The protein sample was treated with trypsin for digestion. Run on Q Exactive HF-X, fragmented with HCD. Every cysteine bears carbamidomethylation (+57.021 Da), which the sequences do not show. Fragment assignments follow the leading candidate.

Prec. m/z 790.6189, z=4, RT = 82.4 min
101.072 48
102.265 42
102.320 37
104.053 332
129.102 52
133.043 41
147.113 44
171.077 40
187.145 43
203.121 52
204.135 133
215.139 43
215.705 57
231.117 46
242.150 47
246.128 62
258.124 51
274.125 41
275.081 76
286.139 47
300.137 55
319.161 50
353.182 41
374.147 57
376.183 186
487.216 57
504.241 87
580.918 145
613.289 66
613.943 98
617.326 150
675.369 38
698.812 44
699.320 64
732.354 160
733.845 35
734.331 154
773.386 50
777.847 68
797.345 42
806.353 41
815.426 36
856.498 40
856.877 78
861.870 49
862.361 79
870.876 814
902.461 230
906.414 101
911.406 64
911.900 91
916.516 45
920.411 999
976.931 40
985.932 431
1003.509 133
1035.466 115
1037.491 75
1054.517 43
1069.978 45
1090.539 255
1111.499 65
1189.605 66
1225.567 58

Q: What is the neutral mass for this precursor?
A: Result 3158.446 Da; calc: (m/z − 1.00728) × 4.

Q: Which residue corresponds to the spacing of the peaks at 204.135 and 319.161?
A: With a residue mass of 115.027, asparagine (N) with deamidation matches the gap of 115.026.

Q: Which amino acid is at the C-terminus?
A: Lysine [K].

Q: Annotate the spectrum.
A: 147.113 [y(1) +K], 204.135 [y(2) +G], 319.161 [y(3) +N[Deamidated]], 376.183 [y(4) +G], 504.241 [y(5) +Q], 617.326 [y(6) +L], 732.354 [y(7) +D], 902.461 [y(9) +LG], 1003.509 [y(10) +T], 1090.539 [y(11) +S], 1189.605 [y(12) +V], 275.081 [b(2) +CN], 374.147 [b(3) +V], 698.812 [b(12)(2+)], 734.331 [b(13)(2+) +A], 777.847 [b(14)(2+) +S], 806.353 [b(15)(2+) +G], 870.876 [b(16)(2+) +E], 580.918 [b(16)(3+)], 920.411 [b(17)(2+) +V], 613.943 [b(17)(3+)], 985.932 [b(18)(2+) +M], 1035.466 [b(19)(2+) +V], 129.102 [y(1)-18], 487.216 [y(5)-17], 797.345 [b(15)-18(2+)], 861.870 [b(16)-18(2+)], 862.361 [b(16)-17(2+)], 911.406 [b(17)-18(2+)], 911.900 [b(17)-17(2+)], 976.931 [b(18)-18(2+)], 1069.978 [b(20)-18(2+)], 133.043 [a(1)], 187.145 [int. TL-28], 203.121 [int. VM-28], 215.139 [int. TL], 231.117 [int. VM], 242.150 [int. LQ], 286.139 [int. GEV], 101.072 [immonium Q], 104.053 [immonium M]

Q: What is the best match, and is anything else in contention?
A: CNVSSLHTSHCLASGEVMVSTLGDLQGN[Deamidated]GK (98%)

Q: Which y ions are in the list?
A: y1, y2, y3, y4, y5, y6, y7, y9, y10, y11 and y12.